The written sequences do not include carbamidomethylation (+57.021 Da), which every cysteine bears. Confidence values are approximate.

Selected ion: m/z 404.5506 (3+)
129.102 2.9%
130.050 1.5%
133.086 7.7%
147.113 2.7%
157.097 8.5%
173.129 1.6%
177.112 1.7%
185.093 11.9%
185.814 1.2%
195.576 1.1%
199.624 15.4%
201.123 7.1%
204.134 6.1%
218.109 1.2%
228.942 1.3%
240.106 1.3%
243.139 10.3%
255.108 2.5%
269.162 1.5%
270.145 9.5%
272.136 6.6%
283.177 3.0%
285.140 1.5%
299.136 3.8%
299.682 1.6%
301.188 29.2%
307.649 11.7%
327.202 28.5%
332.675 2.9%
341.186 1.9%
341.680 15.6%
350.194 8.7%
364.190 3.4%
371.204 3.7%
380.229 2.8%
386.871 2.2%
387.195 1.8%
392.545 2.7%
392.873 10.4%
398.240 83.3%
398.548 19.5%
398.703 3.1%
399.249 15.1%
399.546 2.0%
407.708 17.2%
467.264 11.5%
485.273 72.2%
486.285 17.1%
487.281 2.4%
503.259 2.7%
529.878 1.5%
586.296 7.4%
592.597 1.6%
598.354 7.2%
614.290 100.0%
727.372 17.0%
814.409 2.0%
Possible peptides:
1. DRVN[Deamidated]QLSPPGK (prob. 50%)
2. DRVNQ[Deamidated]LSPPGK (prob. 45%)
Protein match: BMP/retinoic acid-inducible neural-specific protein 2 (BRINP2, Q9C0B6)
Protein positions: 725-735
Interpreted peaks (first sequence):
y1-H2O: 129.102
y1: 147.113
internal SP-CO: 157.097
internal LS-CO: 173.129
internal SP: 185.093
y4++: 199.624
internal LS: 201.123
y2: 204.134
y5++: 243.139
b2-NH3: 255.108
b2: 272.136
y3-H2O: 283.177
b5-NH3++: 299.136
y6++: 299.682
y3: 301.188
b5++: 307.649
b6++: 364.190
b3: 371.204
y4-H2O: 380.229
y4: 398.240
prec-H2O+++: 398.548
b7-H2O++: 398.703
b7++: 407.708
y5-H2O: 467.264
y5: 485.273
a5: 586.296
y6: 598.354
b5: 614.290
b6: 727.372
b7: 814.409

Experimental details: The sample derives from Homo sapiens. Digest: trypsin. Fragmentation: HCD.